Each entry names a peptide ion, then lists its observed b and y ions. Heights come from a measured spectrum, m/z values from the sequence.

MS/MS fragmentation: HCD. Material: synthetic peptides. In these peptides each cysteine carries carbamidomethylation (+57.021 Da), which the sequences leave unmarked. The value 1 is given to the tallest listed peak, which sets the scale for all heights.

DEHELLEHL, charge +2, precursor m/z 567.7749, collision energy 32
132.1019/0.04 = y1+;
245.0768/0.07 = b2+;
269.1608/0.82 = y2+;
382.1357/0.48 = b3+;
398.2034/0.22 = y3+;
445.7402/1.00 = y7++;
502.2276/0.40 = b8++;
510.2614/0.10 = y8++;
511.1783/0.53 = b4+;
511.2875/0.11 = y4+;
624.2624/0.52 = b5+;
624.3715/0.28 = y5+;
737.3464/0.42 = b6+;
753.4141/0.38 = y6+;
866.3890/0.62 = b7+;
890.4730/0.15 = y7+

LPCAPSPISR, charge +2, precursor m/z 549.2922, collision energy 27
175.1190/0.01 = y1+;
211.1441/0.06 = b2+;
262.1510/0.01 = y2+;
280.1635/0.01 = y5++;
328.6899/0.03 = y6++;
364.2085/0.01 = y7++;
371.1747/0.09 = b3+;
375.2350/0.01 = y3+;
442.2119/0.13 = b4+;
444.2238/0.06 = y8++;
472.2878/0.02 = y4+;
492.7502/1.00 = y9++;
539.2646/0.01 = b5+;
559.3198/0.02 = y5+;
626.2966/0.01 = b6+;
656.3726/0.46 = y6+;
723.3494/0.01 = b7+;
727.4097/0.16 = y7+;
836.4335/0.01 = b8+;
887.4404/0.21 = y8+;
923.4655/0.01 = b9+;
984.4931/0.02 = y9+

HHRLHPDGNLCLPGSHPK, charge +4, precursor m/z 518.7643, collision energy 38
147.1128/0.27 = y1+;
244.1656/0.26 = y2+;
275.1251/0.10 = b2+;
311.6690/0.15 = y6++;
341.1882/0.10 = b5++;
447.2281/0.13 = b7++;
468.2565/0.05 = y4+;
475.7388/0.16 = b8++;
510.2490/0.12 = y14+++;
525.2780/0.15 = y5+;
532.7603/1.00 = b9++;
544.3103/0.04 = b4+;
589.3023/0.24 = b10++;
590.3006/0.04 = y11++;
622.3307/0.55 = y6+;
669.3176/0.04 = b11++;
681.3692/0.35 = b5+;
893.4489/0.04 = b7+